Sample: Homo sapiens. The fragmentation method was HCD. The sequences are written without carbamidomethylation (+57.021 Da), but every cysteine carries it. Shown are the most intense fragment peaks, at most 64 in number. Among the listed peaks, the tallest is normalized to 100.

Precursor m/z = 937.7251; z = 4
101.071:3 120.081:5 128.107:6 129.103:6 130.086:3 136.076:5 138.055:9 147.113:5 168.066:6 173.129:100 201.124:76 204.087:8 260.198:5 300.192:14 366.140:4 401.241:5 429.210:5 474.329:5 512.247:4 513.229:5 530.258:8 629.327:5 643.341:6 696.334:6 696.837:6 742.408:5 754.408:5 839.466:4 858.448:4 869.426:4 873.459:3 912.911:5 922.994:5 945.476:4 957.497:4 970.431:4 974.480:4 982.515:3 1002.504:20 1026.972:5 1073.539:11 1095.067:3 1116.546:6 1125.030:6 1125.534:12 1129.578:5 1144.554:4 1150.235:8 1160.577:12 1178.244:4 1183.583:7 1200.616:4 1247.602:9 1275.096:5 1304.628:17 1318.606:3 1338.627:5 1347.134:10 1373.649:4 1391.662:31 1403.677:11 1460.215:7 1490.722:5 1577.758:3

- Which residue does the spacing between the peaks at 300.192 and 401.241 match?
  Between the peaks lies a gap of 101.049, matching threonine (T), for which the residue mass is 101.048.

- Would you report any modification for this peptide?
  No, none to report.

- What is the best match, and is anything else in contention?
  SIVTGGSNIILGSGKDPVLDSCSVSGSSAGSSCHTILK
Probability: 99%

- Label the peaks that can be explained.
    129.103 y1-H2O
  130.086 y1-NH3
  147.113 y1
  173.129 a2
  201.124 b2
  260.198 y2
  300.192 b3
  401.241 b4
  474.329 y4
  696.334 y14(2+)
  696.837 y14(2+) isotope
  839.466 b18-H2O(2+)
  858.448 y7
  912.911 y18(2+)
  945.476 y8
  970.431 y19(2+)
  1002.504 y9
  1026.972 y20(2+)
  1073.539 y10
  1116.546 y34(3+)
  1125.030 y22(2+)
  1125.534 y22(2+) isotope
  1129.578 b23(2+)
  1150.235 y35(3+)
  1160.577 y11
  1247.602 y12
  1275.096 y25(2+)
  1304.628 y13
  1318.606 y26(2+)
  1338.627 y27-NH3(2+)
  1347.134 y27(2+)
  1373.649 y14-H2O
  1391.662 y14
  1403.677 y28(2+)
  1460.215 y29(2+)
  1490.722 y15
  1577.758 y16

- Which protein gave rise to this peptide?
  Keratin, type II cytoskeletal 78 (KRT78, Q8N1N4), residues 470 to 507.

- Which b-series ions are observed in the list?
  b2, b3, b4 and b23.